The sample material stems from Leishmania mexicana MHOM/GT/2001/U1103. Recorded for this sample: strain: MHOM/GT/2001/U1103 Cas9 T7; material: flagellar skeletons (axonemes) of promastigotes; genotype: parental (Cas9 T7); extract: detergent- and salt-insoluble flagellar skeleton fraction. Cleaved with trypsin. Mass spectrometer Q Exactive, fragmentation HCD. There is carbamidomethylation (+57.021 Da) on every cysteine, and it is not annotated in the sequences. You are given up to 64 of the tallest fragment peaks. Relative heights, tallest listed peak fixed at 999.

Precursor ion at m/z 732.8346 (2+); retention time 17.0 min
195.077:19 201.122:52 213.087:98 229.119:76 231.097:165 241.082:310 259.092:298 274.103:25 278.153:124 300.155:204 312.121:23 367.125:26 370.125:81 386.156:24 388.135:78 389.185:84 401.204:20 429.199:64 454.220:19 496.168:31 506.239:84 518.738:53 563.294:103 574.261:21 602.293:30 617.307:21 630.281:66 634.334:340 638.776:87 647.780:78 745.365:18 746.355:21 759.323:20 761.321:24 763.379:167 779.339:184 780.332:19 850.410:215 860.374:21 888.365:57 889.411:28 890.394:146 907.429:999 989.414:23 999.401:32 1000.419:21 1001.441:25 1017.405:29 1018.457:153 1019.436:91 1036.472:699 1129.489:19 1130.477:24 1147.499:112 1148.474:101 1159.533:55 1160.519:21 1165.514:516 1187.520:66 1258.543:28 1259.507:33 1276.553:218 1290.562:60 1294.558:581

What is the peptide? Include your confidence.
- AVEEEGSEAREMK: 0.99

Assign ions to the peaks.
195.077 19 none
201.122 52 int. VE-CO
213.087 98 none
229.119 76 int. VE
231.097 165 int. EE-CO
241.082 310 int. EE-H2O
259.092 298 int. EE
274.103 25 int. EGS
278.153 124 y2
300.155 204 b3
312.121 23 none
367.125 26 none
370.125 81 int. EEE-H2O
386.156 24 none
388.135 78 int. EEE
389.185 84 y3-H2O
401.204 20 a4
429.199 64 b4
454.220 19 y8++
496.168 31 none
506.239 84 none
518.738 53 y9++
563.294 103 y4
574.261 21 y10-H2O++
602.293 30 none
617.307 21 y5-NH3
630.281 66 none
634.334 340 y5
638.776 87 y11-H2O++
647.780 78 y11++
745.365 18 y6-H2O
746.355 21 y6-NH3
759.323 20 none
761.321 24 none
763.379 167 y6
779.339 184 none
780.332 19 none
850.410 215 y7
860.374 21 none
888.365 57 none
889.411 28 y8-H2O
890.394 146 y8-NH3
907.429 999 y8
989.414 23 none
999.401 32 none
1000.419 21 none
1001.441 25 none
1017.405 29 none
1018.457 153 y9-H2O
1019.436 91 y9-NH3
1036.472 699 y9
1129.489 19 none
1130.477 24 none
1147.499 112 y10-H2O
1148.474 101 none
1159.533 55 none
1160.519 21 none
1165.514 516 y10
1187.520 66 b11
1258.543 28 none
1259.507 33 none
1276.553 218 y11-H2O
1290.562 60 none
1294.558 581 y11

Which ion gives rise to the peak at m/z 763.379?
m/z 763.379 is assigned as y6, that is, the last 6 residues (EAREMK), charge 1+.

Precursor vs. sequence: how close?
Using the theoretical m/z of 732.8354, one obtains an error of -1.1 ppm.

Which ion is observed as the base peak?
m/z 907.429 is labelled y8, which refers to the last 8 residues (GSEAREMK), charge 1+.